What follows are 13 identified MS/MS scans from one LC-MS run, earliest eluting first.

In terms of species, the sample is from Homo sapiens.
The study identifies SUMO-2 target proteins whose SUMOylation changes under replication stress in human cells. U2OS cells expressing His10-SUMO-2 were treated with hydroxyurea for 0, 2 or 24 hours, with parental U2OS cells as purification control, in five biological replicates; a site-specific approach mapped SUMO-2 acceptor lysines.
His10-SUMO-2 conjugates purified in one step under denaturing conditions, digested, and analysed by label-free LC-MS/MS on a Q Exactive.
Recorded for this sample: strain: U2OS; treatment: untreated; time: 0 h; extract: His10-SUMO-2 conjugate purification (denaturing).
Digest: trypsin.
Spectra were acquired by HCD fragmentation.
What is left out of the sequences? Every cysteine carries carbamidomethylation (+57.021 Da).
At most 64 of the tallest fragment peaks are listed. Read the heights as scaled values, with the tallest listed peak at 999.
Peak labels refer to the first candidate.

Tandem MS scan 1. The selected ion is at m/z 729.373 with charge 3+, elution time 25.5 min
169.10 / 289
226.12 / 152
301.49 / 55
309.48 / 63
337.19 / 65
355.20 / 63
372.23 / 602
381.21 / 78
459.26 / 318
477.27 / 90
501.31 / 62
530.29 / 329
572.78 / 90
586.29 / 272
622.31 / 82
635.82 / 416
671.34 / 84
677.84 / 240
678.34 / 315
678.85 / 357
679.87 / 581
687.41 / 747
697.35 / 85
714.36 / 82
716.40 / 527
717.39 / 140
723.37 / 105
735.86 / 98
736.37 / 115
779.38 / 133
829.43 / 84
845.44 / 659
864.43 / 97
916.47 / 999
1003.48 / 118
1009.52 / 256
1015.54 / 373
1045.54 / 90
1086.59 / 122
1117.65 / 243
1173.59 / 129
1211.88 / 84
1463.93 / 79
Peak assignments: [(372.23, "y3 +PQK"), (459.26, "y4 +S"), (530.29, "y5 +A"), (716.40, "y7 +SV"), (845.44, "y8 +E"), (916.47, "y9 +A"), (1015.54, "y10 +V"), (1086.59, "y11 +A"), (1009.52, "y20++"), (169.10, "b2 +PA"), (586.29, "b12++"), (635.82, "b13++ +V"), (671.34, "b14++ +A"), (735.86, "b15++ +E"), (779.38, "b16++ +S"), (864.43, "b18++ +VA"), (355.20, "y3-NH3"), (723.37, "parent-H2O+++"), (226.12, "PQ internal")]
Likeliest peptide: PATGERKN(+0.98)GSTAVAESVASPQK (good)

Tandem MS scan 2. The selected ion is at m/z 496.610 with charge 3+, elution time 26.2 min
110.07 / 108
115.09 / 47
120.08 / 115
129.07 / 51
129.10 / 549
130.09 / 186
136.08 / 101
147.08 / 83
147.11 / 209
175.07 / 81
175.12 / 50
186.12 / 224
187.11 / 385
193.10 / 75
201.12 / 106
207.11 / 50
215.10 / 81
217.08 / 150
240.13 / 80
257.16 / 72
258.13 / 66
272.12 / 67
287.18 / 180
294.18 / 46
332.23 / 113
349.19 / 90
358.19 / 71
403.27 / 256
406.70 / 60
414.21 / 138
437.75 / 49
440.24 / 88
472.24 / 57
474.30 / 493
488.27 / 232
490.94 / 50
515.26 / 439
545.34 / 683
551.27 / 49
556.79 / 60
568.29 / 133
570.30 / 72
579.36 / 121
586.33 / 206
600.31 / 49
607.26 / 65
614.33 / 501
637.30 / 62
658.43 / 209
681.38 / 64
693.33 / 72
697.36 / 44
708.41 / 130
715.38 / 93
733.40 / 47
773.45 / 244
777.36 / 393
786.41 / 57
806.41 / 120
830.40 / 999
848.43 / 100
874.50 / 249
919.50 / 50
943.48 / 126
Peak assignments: [(147.11, "y1 +K"), (332.23, "y3 +GK"), (403.27, "y4 +A"), (474.30, "y5 +A"), (545.34, "y6 +A"), (658.43, "y7 +L"), (773.45, "y8 +D"), (874.50, "y9 +T"), (437.75, "y9++"), (414.21, "b3 +RQE"), (515.26, "b4 +T"), (258.13, "b4++"), (614.33, "b5 +V"), (715.38, "b6 +T"), (358.19, "b6++"), (830.40, "b7 +D"), (943.48, "b8 +L"), (472.24, "b8++"), (129.10, "y1-H2O"), (130.09, "y1-NH3"), (697.36, "b6-H2O"), (349.19, "b6-H2O++"), (406.70, "b7-H2O++"), (586.33, "a5"), (490.94, "parent-NH3+++"), (129.07, "AG internal"), (186.12, "GK internal"), (201.12, "TV internal"), (217.08, "TD internal"), (257.16, "AGK internal")]
Likeliest peptide: RQETVTDLAAAGKK (firm)

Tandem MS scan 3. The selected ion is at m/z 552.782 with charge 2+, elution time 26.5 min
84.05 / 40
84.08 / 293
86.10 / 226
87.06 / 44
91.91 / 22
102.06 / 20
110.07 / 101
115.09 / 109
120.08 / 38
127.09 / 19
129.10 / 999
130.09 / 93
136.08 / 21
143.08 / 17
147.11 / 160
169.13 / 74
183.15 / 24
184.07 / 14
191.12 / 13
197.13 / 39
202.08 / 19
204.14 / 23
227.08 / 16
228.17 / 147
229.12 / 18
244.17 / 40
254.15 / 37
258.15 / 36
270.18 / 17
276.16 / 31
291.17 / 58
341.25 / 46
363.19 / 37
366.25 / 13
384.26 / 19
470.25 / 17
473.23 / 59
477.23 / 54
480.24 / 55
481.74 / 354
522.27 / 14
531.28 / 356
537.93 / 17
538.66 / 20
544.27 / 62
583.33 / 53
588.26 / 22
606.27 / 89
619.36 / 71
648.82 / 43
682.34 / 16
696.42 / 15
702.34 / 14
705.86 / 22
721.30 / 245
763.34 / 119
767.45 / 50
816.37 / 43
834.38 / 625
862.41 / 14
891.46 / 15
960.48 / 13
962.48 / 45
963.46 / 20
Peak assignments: [(147.11, "y1 +K"), (276.16, "y2 +E"), (363.19, "y3 +S"), (477.23, "y4 +N"), (606.27, "y5 +E"), (721.30, "y6 +D"), (834.38, "y7 +L"), (962.48, "y8 +K"), (481.74, "y8++"), (143.08, "b1 +(+43.01)-V"), (384.26, "b3 +KL"), (129.10, "y1-H2O"), (130.09, "y1-NH3"), (258.15, "y2-H2O"), (588.26, "y5-H2O"), (816.37, "y7-H2O"), (473.23, "y8-NH3++"), (254.15, "b2-NH3"), (366.25, "b3-H2O"), (115.09, "a1"), (544.27, "parent-NH3++"), (184.07, "NS-H2O internal"), (202.08, "NS internal"), (229.12, "LD internal"), (84.05, "imm E-H2O"), (84.08, "imm K-NH3"), (86.10, "imm L/I"), (87.06, "imm N"), (102.06, "imm E")]
Likeliest peptide: (+43.01)-VKLDENSEK (firm)

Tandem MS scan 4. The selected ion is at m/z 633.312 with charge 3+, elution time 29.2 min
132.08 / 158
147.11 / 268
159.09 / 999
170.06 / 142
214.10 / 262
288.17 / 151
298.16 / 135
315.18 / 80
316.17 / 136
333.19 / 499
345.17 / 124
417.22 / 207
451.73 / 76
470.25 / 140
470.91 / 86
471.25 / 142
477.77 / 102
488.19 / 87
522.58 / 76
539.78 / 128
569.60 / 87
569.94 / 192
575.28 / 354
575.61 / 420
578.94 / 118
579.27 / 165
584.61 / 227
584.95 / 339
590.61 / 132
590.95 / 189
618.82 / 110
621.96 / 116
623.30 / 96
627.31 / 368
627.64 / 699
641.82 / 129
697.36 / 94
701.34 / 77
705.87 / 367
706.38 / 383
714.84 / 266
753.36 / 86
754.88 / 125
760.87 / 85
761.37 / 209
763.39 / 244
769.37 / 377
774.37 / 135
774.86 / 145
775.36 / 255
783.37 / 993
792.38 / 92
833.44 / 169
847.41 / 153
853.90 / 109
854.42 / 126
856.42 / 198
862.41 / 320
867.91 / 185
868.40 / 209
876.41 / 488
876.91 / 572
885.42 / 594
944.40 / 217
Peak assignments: [(147.11, "y1 +K"), (333.19, "y2 +W"), (470.25, "y3 +H"), (477.77, "y7++"), (705.87, "y11++"), (470.91, "y11+++"), (763.39, "y12++ +D"), (856.42, "y13++ +W"), (488.19, "b3 +WWD"), (944.40, "b7"), (714.84, "b11++"), (783.37, "b12++ +H"), (876.41, "b13++ +W"), (315.18, "y2-H2O"), (316.17, "y2-NH3"), (697.36, "y11-NH3++"), (754.88, "y12-NH3++"), (847.41, "y13-H2O++"), (774.37, "b12-H2O++"), (774.86, "b12-NH3++"), (345.17, "a2"), (627.31, "parent-H2O+++"), (627.64, "parent-NH3+++"), (159.09, "imm W"), (471.25, "y11+++ M+1"), (706.38, "y11++ M+1"), (775.36, "b12-NH3++ M+1"), (876.91, "b13++ M+1")]
Likeliest peptide: WWDGQRDRKAEHWK (firm)

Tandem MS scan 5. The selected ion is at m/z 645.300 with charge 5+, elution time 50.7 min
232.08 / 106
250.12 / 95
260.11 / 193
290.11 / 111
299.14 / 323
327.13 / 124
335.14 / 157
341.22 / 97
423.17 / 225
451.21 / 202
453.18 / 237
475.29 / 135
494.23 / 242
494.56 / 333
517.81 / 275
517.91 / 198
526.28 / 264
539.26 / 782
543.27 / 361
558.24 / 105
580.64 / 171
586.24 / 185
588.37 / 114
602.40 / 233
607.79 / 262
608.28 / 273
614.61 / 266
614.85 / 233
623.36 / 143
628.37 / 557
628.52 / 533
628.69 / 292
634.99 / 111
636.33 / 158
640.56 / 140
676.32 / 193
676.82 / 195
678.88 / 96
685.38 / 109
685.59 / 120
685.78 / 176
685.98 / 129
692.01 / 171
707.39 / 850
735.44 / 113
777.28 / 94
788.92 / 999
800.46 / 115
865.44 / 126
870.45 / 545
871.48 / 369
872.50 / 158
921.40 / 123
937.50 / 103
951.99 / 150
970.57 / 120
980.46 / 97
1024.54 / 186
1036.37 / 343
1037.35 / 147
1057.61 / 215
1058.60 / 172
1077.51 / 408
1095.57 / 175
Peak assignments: [(517.81, "y8++"), (614.85, "y10++ +GH"), (678.88, "y11++ +Q"), (707.39, "y12++ +G"), (788.92, "y13++ +Y"), (526.28, "y13+++"), (870.45, "y14++ +Y"), (580.64, "y14+++"), (951.99, "y15++ +Y"), (634.99, "y15+++"), (692.01, "y17+++ +GN"), (260.11, "b2 +VC"), (423.17, "b3 +Y"), (586.24, "b4 +Y"), (1036.37, "b8"), (558.24, "a4"), (335.14, "GNY internal")]
Likeliest peptide: VCYYYDGDIGNYYYGQGHPMKPHRIR (good)

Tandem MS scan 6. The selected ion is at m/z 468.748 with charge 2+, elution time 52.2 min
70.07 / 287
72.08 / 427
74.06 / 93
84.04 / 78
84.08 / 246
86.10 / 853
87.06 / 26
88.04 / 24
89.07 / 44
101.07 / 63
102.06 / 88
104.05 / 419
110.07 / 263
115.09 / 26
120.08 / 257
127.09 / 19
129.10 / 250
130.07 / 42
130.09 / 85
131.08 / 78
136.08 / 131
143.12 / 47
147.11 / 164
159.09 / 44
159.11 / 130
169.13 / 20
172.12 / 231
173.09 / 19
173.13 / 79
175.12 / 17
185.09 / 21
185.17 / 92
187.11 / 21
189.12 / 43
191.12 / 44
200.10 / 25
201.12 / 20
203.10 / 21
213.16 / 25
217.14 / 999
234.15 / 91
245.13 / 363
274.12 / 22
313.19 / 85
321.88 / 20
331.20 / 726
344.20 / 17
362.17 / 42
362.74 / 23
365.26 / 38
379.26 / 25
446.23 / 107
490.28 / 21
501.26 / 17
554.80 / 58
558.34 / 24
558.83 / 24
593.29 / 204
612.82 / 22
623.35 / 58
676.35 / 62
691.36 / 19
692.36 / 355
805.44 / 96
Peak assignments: [(147.11, "y1 +K"), (234.15, "y2 +S"), (331.20, "y3 +P"), (446.23, "y4 +D"), (593.29, "y5 +F"), (692.36, "y6 +V"), (805.44, "y7 +L"), (245.13, "b2 +ML"), (344.20, "b3 +V"), (129.10, "y1-H2O"), (130.09, "y1-NH3"), (313.19, "y3-H2O"), (217.14, "a2"), (185.09, "PS internal"), (185.17, "LV-CO internal"), (213.16, "LV internal"), (362.17, "VFD internal"), (70.07, "imm P"), (72.08, "imm V"), (84.08, "imm K-NH3"), (86.10, "imm L/I"), (88.04, "imm D"), (104.05, "imm M"), (120.08, "imm F")]
Likeliest peptide: MLVFDPSK (firm)

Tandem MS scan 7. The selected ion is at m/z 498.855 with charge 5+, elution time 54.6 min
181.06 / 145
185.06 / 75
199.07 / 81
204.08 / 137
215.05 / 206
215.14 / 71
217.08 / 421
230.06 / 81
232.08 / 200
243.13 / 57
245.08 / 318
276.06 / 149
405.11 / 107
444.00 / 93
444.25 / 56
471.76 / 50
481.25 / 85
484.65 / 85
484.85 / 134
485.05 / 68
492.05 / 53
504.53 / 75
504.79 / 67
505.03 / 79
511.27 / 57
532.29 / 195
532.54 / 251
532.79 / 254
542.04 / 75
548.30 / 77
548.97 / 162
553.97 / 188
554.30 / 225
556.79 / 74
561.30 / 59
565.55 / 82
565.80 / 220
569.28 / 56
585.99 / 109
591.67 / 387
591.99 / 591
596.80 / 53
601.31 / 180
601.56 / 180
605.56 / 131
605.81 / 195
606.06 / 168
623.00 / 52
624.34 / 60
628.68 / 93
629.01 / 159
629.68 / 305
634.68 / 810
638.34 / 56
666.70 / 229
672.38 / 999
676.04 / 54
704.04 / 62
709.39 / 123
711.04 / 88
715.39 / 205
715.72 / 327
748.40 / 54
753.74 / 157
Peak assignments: [(553.97, "y12+++"), (591.67, "y13+++ +L"), (634.68, "y14+++ +E"), (672.38, "y15+++ +L"), (715.39, "y16+++ +E"), (753.74, "y17+++ +D"), (484.65, "y18^5 +C"), (232.08, "b2 +AC"), (481.25, "y7-NH3++"), (204.08, "a2"), (405.11, "CDE internal"), (484.85, "y18^5 M+1"), (485.05, "y18^5 M+2"), (554.30, "y12+++ M+1"), (715.72, "y16+++ M+1")]
Likeliest peptide: ACDELELHQRFLREGRFWK (good)

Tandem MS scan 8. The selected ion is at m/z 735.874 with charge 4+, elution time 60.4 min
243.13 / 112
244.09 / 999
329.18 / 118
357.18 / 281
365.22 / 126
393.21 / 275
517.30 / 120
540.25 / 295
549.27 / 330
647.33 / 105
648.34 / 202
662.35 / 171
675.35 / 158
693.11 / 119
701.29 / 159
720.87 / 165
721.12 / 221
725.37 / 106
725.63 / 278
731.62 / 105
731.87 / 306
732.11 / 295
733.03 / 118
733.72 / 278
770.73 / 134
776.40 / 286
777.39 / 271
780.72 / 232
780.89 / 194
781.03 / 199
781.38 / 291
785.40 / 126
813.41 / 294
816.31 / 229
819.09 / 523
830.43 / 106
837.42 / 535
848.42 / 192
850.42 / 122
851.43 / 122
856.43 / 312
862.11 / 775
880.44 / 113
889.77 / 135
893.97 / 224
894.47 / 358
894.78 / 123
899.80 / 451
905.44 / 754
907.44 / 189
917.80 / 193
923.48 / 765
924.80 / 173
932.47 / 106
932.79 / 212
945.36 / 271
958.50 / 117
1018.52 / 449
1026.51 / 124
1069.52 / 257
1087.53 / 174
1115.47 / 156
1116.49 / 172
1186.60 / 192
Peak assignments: [(517.30, "y4"), (648.34, "y5 +M"), (785.40, "y6 +H"), (932.47, "y7 +F"), (780.89, "y12++"), (837.42, "y13++ +L"), (893.97, "y14++ +L"), (733.72, "y17+++ +RQQ"), (776.40, "y18+++ +Q"), (819.09, "y19+++ +Q"), (862.11, "y20+++ +E"), (899.80, "y21+++ +L"), (923.48, "y22+++ +A"), (244.09, "b2 +(+43.01)-EA"), (357.18, "b3 +L"), (1026.51, "b8"), (880.44, "b7-H2O"), (329.18, "a3"), (731.62, "parent-NH3++++"), (243.13, "LE internal"), (731.87, "parent-NH3++++ M+1"), (732.11, "parent-NH3++++ M+2"), (781.38, "y12++ M+1"), (894.47, "y14++ M+1")]
Likeliest peptide: (+43.01)-EALEQQRQQLLTERQNFHMEQLK (firm)

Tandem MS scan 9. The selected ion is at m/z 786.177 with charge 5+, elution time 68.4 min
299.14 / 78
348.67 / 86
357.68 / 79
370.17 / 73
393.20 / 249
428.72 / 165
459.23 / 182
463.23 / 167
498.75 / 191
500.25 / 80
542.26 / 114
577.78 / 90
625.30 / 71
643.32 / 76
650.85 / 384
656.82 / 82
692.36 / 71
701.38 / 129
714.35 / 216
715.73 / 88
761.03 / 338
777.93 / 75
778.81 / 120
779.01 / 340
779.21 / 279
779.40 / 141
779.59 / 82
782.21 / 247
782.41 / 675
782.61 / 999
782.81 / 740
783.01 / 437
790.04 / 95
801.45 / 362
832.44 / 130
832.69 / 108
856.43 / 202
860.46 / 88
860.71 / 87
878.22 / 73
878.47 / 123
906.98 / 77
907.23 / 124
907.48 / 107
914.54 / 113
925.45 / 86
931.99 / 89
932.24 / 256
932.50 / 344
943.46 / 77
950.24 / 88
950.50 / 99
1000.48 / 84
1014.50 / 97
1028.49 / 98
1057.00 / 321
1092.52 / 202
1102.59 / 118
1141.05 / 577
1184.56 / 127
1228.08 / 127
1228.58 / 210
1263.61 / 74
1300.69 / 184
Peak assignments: [(1028.49, "y18++"), (1057.00, "y19++ +G"), (1092.52, "y20++ +A"), (1141.05, "y21++ +P"), (761.03, "y21+++"), (1184.56, "y22++ +S"), (790.04, "y22+++"), (1228.08, "y23++ +S"), (1263.61, "y24++ +A"), (459.23, "b4"), (643.32, "b6 +PS"), (714.35, "b7 +A"), (357.68, "b7++"), (393.20, "b8++ +A"), (856.43, "b9 +A"), (428.72, "b9++"), (943.46, "b10 +S"), (1014.50, "b11 +A"), (625.30, "b6-H2O"), (348.67, "b7-H2O++"), (925.45, "b10-H2O"), (463.23, "b10-H2O++"), (498.75, "b11-H2O++"), (542.26, "b12-H2O++"), (577.78, "b13-H2O++"), (656.82, "b15-H2O++"), (1228.58, "y23++ M+1")]
Likeliest peptide: (+43.01)-RSTAPSAAASASASAAASSPAGGGAEALELLEHCGVCRER (good)

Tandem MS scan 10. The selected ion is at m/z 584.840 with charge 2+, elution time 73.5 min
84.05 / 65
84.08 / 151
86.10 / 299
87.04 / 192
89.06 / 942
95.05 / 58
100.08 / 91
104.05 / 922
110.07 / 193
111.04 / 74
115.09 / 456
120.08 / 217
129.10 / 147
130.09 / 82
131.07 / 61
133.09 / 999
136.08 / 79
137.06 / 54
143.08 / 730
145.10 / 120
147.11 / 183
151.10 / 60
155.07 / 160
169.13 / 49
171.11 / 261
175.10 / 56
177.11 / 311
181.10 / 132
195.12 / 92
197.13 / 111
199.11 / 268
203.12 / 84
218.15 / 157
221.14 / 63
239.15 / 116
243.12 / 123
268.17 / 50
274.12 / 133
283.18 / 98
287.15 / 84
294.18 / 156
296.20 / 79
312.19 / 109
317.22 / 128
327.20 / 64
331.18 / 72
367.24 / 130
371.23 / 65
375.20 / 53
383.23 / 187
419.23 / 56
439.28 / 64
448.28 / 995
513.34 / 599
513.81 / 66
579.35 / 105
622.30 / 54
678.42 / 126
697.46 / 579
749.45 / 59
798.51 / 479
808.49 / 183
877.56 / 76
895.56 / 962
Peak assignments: [(147.11, "y1 +K"), (218.15, "y2 +A"), (317.22, "y3 +V"), (513.34, "y5 +PV"), (697.46, "y7 +LA"), (798.51, "y8 +T"), (895.56, "y9 +P"), (448.28, "y9++"), (513.81, "y10++ +M"), (143.08, "b1 +(+43.01)-V"), (274.12, "b2 +M"), (129.10, "y1-H2O"), (130.09, "y1-NH3"), (877.56, "y9-H2O"), (439.28, "y9-H2O++"), (115.09, "a1"), (169.13, "PV-CO internal"), (171.11, "VA internal"), (181.10, "PT-H2O internal"), (197.13, "PV internal"), (199.11, "PT internal"), (268.17, "APV internal"), (294.18, "PTL-H2O internal"), (296.20, "PVV internal"), (312.19, "PTL internal"), (367.24, "APVV internal"), (383.23, "PTLA internal"), (579.35, "PTLAPV internal"), (84.08, "imm K-NH3"), (86.10, "imm L/I"), (104.05, "imm M")]
Likeliest peptide: (+43.01)-VMPTLAPVVAK (firm)

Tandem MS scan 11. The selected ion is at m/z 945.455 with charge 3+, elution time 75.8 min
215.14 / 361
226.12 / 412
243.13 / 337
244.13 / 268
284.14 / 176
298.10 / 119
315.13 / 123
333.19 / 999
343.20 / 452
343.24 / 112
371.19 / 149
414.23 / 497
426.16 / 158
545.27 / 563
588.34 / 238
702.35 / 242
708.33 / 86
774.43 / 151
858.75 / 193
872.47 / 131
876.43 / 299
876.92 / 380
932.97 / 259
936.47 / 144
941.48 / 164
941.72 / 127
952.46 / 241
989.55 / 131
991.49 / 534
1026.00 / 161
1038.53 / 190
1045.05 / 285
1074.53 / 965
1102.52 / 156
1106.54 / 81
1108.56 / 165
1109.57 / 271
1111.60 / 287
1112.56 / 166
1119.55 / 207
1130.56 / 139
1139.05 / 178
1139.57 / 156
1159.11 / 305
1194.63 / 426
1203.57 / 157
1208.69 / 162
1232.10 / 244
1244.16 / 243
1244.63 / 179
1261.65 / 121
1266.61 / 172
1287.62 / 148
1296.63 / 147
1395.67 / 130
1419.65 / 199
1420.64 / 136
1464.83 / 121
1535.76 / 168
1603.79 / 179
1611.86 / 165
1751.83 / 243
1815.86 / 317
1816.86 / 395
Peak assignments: [(333.19, "y2 +WK"), (545.27, "y4 +PD"), (708.33, "y5 +Y"), (952.46, "y7 +PF"), (1108.56, "y8 +R"), (1535.76, "y12"), (1751.83, "y14 +SE"), (876.43, "y14++"), (932.97, "y15++ +I"), (1026.00, "y16++ +W"), (1074.53, "y17++ +P"), (1139.05, "y18++ +E"), (1203.57, "y19++ +E"), (1232.10, "y20++ +G"), (243.13, "b2 +LE"), (371.19, "b3 +Q"), (1130.56, "y18-NH3++"), (1287.62, "y21-NH3++"), (215.14, "a2"), (343.20, "a3"), (315.13, "EQG internal")]
Likeliest peptide: LEQGEEPWISEGEIQRPFYPDWK picked at isotope +1 (good)

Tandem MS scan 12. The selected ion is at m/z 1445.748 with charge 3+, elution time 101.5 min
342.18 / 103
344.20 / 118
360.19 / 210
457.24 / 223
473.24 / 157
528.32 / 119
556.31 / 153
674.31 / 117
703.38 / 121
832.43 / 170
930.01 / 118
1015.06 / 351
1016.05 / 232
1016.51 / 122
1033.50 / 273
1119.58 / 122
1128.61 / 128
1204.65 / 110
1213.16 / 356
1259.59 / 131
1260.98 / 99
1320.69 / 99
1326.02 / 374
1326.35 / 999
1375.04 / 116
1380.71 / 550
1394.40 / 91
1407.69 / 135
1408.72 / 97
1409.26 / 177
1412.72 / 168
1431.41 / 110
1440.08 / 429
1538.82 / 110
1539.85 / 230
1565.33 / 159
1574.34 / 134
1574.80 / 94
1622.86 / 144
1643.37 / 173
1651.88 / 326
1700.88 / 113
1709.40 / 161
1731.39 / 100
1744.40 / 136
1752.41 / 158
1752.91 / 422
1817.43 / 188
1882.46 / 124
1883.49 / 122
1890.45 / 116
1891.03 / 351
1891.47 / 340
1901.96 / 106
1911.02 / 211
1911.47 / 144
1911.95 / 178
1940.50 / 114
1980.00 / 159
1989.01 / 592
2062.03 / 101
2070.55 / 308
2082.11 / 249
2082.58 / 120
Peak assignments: [(930.01, "y15++"), (1015.06, "y17++ +GI"), (1213.16, "y21++"), (1408.72, "y24++ +YVE"), (1538.82, "y26++ +FL"), (1651.88, "y28++ +PE"), (1752.41, "y30++ +SN"), (1890.45, "y32++ +FE"), (1326.02, "y34+++ +PV"), (1412.72, "y36+++ +PY"), (360.19, "b3 +VPY"), (457.24, "b4 +P"), (556.31, "b5 +V"), (703.38, "b6 +F"), (832.43, "b7 +E"), (1033.50, "b9 +SN"), (1259.59, "b11 +PE"), (1119.58, "y19-NH3++"), (1204.65, "y21-NH3++"), (1643.37, "y28-NH3++"), (1980.00, "y34-NH3++"), (342.18, "b3-H2O"), (528.32, "a5"), (1440.08, "parent-NH3+++"), (344.20, "PVF internal"), (473.24, "PVFE internal"), (674.31, "PVFESN internal"), (1326.35, "y34+++ M+1"), (1752.91, "y30++ M+1")]
Likeliest peptide: VPYPVFESNPEFLYVEGLPEGIPFRSPTWFGIPRLER (good)

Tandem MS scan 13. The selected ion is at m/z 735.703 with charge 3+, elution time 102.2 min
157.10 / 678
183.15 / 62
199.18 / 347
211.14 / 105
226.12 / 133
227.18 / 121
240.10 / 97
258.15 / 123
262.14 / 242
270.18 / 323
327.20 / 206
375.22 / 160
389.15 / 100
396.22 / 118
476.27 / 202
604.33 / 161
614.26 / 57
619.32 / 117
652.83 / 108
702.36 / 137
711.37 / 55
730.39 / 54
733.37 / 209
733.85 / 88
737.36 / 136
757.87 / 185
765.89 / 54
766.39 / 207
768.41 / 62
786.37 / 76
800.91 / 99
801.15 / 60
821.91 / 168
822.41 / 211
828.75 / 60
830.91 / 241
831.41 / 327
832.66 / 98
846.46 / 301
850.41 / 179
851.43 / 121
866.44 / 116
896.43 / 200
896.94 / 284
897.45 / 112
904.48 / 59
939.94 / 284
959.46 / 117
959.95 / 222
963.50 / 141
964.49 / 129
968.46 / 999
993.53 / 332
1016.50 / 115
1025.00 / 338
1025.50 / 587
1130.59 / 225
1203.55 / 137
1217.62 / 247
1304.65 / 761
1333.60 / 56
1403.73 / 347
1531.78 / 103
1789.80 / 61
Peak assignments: [(262.14, "y2 +DK"), (375.22, "y3 +L"), (476.27, "y4 +T"), (604.33, "y5 +Q"), (733.37, "y6 +E"), (846.46, "y7 +L"), (993.53, "y8 +F"), (1130.59, "y9 +H"), (1217.62, "y10 +S"), (1304.65, "y11 +S"), (652.83, "y11++"), (1403.73, "y12 +V"), (702.36, "y12++"), (1531.78, "y13 +Q"), (766.39, "y13++"), (830.91, "y14++ +E"), (896.43, "y15++ +M"), (939.94, "y16++ +S"), (968.46, "y17++ +G"), (1025.00, "y18++ +L"), (157.10, "b1 +(+43.01)-L"), (270.18, "b2 +L"), (327.20, "b3 +G"), (757.87, "y13-NH3++"), (821.91, "y14-H2O++"), (822.41, "y14-NH3++"), (959.46, "y17-H2O++"), (959.95, "y17-NH3++"), (1016.50, "y18-NH3++"), (396.22, "b4-H2O"), (258.15, "LGS internal"), (389.15, "MEQ internal"), (831.41, "y14++ M+1"), (1025.50, "y18++ M+1")]
Likeliest peptide: (+43.01)-LLGSMEQVSSHFLEQTLDK (firm)